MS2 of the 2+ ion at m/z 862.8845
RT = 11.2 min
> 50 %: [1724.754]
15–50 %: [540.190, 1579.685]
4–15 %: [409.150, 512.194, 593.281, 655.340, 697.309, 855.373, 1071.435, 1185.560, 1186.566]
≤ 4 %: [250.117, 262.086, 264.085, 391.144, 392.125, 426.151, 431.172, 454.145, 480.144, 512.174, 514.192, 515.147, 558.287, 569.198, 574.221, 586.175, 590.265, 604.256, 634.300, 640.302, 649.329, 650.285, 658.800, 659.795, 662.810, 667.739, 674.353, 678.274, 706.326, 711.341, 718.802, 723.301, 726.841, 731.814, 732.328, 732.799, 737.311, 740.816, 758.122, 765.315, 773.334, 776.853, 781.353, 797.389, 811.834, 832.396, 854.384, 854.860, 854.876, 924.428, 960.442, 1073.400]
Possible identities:
#1 NM(+15.99)FMPGAQQTQADNR (confidence 0.90)
Modified residues: oxidation on M2
Chemical formula: C69H109N23O25S2
Precursor error: +8.0 ppm
Share of listed intensity explained: 26%
Bonds covered: 5 of 14
Protein's organism: Saccharomyces cerevisiae
Order not shown by the fragments: N1-M2, P5-A7, Q9-R15
Peak identities: {"262.086": "b2", "391.144": "b3-H2O", "392.125": "b3-NH3", "409.150": "b3", "426.151": "internal M(+15.99)FM", "512.194": "a4", "540.190": "b4", "593.281": "y11^2", "650.285": "y12-NH3^2", "658.800": "y12^2", "732.328": "y13^2", "737.311": "a7", "765.315": "b7", "832.396": "y7", "960.442": "y8", "1185.560": "y11", "1186.566": "y11 iso1"}

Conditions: Sample source (organism): Saccharomyces cerevisiae. Conditions of this sample: strain: BY4741; material: isolated vacuoles; genotype: vps35 deletion; time: stationary phase. The proteins were cleaved with trypsin. Instrument: timsTOF Pro.